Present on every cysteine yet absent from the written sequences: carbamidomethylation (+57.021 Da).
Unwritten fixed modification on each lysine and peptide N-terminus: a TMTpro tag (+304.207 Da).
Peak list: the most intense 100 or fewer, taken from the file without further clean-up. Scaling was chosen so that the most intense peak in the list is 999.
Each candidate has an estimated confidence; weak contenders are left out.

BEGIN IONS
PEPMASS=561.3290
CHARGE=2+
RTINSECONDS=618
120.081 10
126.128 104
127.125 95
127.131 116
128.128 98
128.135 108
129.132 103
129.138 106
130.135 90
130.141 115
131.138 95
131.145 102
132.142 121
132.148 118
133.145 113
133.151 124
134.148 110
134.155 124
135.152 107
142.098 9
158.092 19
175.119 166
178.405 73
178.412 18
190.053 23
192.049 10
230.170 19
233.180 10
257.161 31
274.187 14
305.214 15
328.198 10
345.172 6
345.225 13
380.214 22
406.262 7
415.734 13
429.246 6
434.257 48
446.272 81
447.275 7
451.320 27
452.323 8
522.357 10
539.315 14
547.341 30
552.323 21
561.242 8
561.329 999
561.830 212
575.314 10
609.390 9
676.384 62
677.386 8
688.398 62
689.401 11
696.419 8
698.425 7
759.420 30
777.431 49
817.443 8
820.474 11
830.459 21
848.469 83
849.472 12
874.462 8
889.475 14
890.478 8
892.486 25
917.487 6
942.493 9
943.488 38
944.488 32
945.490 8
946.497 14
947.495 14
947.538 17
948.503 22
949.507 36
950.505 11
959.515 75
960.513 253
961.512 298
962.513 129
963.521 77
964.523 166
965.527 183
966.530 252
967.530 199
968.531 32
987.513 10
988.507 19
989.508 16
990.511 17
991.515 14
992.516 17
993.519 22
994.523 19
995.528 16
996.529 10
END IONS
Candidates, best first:
1) ELETAVR, probability 75%
Observed mass: 1120.643 Da
Interpreted peaks: 175.119 [y1 +R]; 274.187 [y2 +V]; 345.225 [y3 +A]; 446.272 [y4 +T]; 575.314 [y5 +E]; 688.398 [y6 +L]; 434.257 [b1 +E]; 547.341 [b2 +L]; 676.384 [b3 +E]; 777.431 [b4 +T]; 848.469 [b5 +A]; 947.538 [b6 +V]; 158.092 [y1-NH3]; 257.161 [y2-NH3]; 328.198 [y3-NH3]; 429.246 [y4-NH3]; 759.420 [b4-H2O]; 830.459 [b5-H2O]; 406.262 [a1]; 820.474 [a5]; 552.323 [prec-H2O(2+)]; 561.329 [prec(2+)]; 305.214 [whole tag]; 126.128 [tag reporter]; 127.125 [tag reporter]; 127.131 [tag reporter]; 128.128 [tag reporter]; 128.135 [tag reporter]; 129.132 [tag reporter]; 129.138 [tag reporter]; 130.135 [tag reporter]; 130.141 [tag reporter]; 131.138 [tag reporter]; 131.145 [tag reporter]; 132.142 [tag reporter]; 132.148 [tag reporter]; 133.145 [tag reporter]; 133.151 [tag reporter]; 134.148 [tag reporter]; 134.155 [tag reporter]; 135.152 [tag reporter]; 447.275 [y4 isotope]; 561.830 [prec(2+) isotope]; 677.386 [b3 isotope]; 689.401 [y6 isotope]; 849.472 [b5 isotope]

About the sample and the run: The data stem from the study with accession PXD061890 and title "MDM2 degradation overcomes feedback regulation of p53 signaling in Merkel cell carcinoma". The sample is from Homo sapiens. Protease for the digest: trypsin. The instrument was Orbitrap Fusion Lumos, and the fragmentation method was HCD.